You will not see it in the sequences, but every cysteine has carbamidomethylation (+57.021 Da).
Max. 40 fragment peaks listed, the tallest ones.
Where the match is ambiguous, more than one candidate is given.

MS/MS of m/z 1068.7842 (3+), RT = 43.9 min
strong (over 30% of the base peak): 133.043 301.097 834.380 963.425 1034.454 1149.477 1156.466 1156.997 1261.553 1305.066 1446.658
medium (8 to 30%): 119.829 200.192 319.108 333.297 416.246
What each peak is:
m/z 416.246: y4
m/z 834.380: y8
m/z 963.425: y9
m/z 1034.454: y10
m/z 1149.477: y11
m/z 1446.658: y14
m/z 1156.466: y22²⁺
m/z 1261.553: y24²⁺
m/z 1305.066: y25²⁺
m/z 319.108: b3
m/z 301.097: b3-H2O
m/z 133.043: Imm-C(cam)
Ranking:
  ASCYNSPLGCCSDGKTPSLDAEGSNCPATK	0.90
PTMs: only the fixed ones
Chemical formula: C127H202N38O51S4
Theoretical neutral mass: 3203.3264 Da
Explained intensity: 83%
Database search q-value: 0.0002

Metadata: Source organism: Canis lupus familiaris. Serum-free media cleared by stepwise centrifugation and 0.22 µm filtration; sEVs pelleted by ultracentrifugation (P100); TCA precipitation; DTT/iodoacetic acid; trypsin; SCX and C18 tip cleanup; EASY-nLC 1200 with Q Exactive Plus, data-dependent MS/MS. Sample conditions: strain: MDCK; material: small extracellular vesicles (100,000 g pellet) from conditioned medium; medium: culture medium without fetal bovine serum. Peptides were produced with trypsin as the protease.